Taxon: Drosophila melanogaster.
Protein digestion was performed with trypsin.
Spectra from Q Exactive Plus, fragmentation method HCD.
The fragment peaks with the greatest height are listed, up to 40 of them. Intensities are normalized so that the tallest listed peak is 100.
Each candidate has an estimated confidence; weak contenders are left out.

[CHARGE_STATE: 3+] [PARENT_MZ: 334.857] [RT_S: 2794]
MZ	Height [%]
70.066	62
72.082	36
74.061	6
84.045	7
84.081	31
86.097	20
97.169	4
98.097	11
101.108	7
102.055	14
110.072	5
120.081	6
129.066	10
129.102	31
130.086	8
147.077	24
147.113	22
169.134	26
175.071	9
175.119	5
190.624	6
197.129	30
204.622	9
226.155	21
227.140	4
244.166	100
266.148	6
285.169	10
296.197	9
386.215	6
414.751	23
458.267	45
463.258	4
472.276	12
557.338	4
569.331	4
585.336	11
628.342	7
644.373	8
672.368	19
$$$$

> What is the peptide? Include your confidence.
SSDRITVPK, 99%

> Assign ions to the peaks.
70.066 P immonium
72.082 V immonium
74.061 y1²⁺
84.081 K-NH3 immonium
86.097 L/I immonium
101.108 K immonium
129.102 y1-H2O
130.086 y1-NH3
147.077 a2
147.113 y1
169.134 int(VP-CO)
175.071 b2
197.129 int(VP)
226.155 y2-H2O
227.140 y2-NH3
244.166 y2
414.751 y7²⁺
458.267 y8²⁺

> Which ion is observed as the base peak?
The signal at m/z 244.166 corresponds to y2, namely the last 2 residues (PK), charge 1+.

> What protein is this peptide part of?
Drosophila dodeca-satellite protein 1 (Dp1, Q9U982), residues 241 to 249.